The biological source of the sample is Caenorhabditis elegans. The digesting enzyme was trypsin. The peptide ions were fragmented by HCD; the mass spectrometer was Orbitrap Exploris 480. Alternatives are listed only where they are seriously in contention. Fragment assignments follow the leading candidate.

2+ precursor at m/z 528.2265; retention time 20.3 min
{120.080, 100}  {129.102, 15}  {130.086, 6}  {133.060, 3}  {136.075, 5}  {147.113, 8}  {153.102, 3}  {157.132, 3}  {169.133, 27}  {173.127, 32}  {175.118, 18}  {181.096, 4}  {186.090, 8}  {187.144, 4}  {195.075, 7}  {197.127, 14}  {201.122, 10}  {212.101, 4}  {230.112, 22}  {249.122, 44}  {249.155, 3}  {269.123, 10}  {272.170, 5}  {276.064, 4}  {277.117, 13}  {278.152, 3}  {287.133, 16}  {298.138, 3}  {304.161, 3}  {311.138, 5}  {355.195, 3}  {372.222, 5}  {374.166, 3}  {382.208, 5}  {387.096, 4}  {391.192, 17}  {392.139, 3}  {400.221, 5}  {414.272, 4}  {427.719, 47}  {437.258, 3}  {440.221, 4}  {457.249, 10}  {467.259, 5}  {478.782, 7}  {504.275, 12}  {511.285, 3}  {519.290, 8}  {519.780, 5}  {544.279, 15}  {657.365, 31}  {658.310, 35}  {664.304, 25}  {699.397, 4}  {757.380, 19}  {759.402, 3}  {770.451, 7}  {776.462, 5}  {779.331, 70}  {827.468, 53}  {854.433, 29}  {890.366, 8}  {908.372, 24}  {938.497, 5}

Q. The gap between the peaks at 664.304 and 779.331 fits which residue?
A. The gap equals 115.027 and corresponds to aspartate (D), which has a residue mass of 115.027.

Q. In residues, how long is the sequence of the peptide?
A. Residue count: 8.

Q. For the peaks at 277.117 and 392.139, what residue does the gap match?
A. It works out to 115.022, which fits aspartate (D) (residue mass 115.027).

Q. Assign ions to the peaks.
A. y1 +R at 175.118, y2 +E at 304.161, y3 +S at 391.192, y4 +I at 504.275, y5 +C(+57.02) at 664.304, y6 +D at 779.331, y7 +E at 908.372, b2 +FE at 277.117, b3 +D at 392.139, y2-NH3 at 287.133, y3-NH3 at 374.166, y7-H2O at 890.366, a2 at 249.122, internal IS-CO at 173.127, internal IS at 201.122, internal DC(+57.02) at 276.064, Imm-F at 120.080

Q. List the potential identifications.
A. FEDC(+57.02)ISER (prob. 99%)

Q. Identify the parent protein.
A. Pre-mRNA-splicing factor ATP-dependent RNA helicase ddx-15 (ddx-15, Q20875), residues 167 to 174.